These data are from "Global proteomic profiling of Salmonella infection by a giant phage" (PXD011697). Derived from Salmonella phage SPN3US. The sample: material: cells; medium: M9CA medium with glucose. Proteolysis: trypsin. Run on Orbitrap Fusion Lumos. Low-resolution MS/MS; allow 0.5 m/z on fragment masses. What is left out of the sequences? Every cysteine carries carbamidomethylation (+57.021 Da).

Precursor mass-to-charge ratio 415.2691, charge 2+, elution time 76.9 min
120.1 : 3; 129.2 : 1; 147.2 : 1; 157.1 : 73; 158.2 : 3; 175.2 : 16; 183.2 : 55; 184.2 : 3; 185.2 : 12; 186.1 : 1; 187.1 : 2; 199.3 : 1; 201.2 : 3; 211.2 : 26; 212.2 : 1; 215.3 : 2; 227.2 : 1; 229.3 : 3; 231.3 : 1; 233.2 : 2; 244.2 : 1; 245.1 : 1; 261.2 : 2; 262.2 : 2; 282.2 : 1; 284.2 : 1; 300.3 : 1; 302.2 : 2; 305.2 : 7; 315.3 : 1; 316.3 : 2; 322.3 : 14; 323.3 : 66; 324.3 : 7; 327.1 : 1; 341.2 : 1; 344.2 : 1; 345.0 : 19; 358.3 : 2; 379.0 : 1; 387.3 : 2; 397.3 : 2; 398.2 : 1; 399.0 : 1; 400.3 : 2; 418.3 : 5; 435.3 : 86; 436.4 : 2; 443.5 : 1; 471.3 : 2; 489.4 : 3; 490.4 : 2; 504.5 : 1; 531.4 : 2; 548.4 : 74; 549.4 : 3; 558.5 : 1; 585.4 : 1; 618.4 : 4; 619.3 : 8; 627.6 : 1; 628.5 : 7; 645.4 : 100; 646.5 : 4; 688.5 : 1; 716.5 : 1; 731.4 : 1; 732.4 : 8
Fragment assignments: 175.2 -> y1 +R, 322.3 -> y2 +F, 435.3 -> y3 +L, 548.4 -> y4 +L, 645.4 -> y5 +P, 323.3 -> y5²⁺, 185.2 -> b2 +AI, 305.2 -> y2-NH3, 418.3 -> y3-NH3, 531.4 -> y4-NH3, 628.5 -> y5-NH3, 157.1 -> a2, 120.1 -> immonium F, 436.4 -> y3+i, 549.4 -> y4+i, 646.5 -> y5+i
Rank 1: AIPLLFR
Posterior probability: 0.65
Could also be: ALPLLFR (confidence 0.30)
Precursor neutral mass: 828.524 Da